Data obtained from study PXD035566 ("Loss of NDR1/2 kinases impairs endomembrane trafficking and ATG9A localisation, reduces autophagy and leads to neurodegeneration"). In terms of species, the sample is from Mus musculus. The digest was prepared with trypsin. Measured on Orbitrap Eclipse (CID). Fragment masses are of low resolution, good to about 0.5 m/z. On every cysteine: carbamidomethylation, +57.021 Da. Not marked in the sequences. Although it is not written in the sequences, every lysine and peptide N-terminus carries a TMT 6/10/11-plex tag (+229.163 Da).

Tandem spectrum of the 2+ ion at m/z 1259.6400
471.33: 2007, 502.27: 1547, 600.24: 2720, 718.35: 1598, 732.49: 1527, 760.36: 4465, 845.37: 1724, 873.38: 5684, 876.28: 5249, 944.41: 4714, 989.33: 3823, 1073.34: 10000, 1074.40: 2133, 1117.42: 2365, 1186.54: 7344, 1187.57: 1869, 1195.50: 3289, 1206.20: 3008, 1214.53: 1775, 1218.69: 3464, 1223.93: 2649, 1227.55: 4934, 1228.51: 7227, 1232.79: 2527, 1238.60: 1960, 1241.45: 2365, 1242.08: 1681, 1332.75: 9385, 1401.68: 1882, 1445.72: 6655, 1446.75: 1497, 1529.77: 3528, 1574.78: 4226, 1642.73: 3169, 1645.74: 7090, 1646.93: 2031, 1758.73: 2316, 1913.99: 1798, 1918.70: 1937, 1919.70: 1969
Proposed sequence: LQECIAELSQQLGTSEQAQR (0.99)
Chemical formula: C101[13C]4H177N30[15N]O38S
Error: -1.7 ppm
Backbone bonds with an ion: 12 of 19
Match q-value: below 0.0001
Order not shown by the fragments: L1-Q2, S9-Q10, G13-T14, S15-E16, Q17-R20
Marked peaks:
b2 471.33
y4 502.27
b3 600.24
y6 718.35
a4 732.49
b4 760.36
a5 845.37
b5 873.38
y8 876.28
b6 944.41
y9 989.33
b7 1073.34
b7 M+1 1074.40
y10 1117.42
b8 1186.54
b8 M+1 1187.57
y12 1332.75
b10 1401.68
y13 1445.72
y13 M+1 1446.75
b11 1529.77
y14 1574.78
b12 1642.73
y15 1645.74
y15 M+1 1646.93
y16 1758.73
y17 1918.70
y17 M+1 1919.70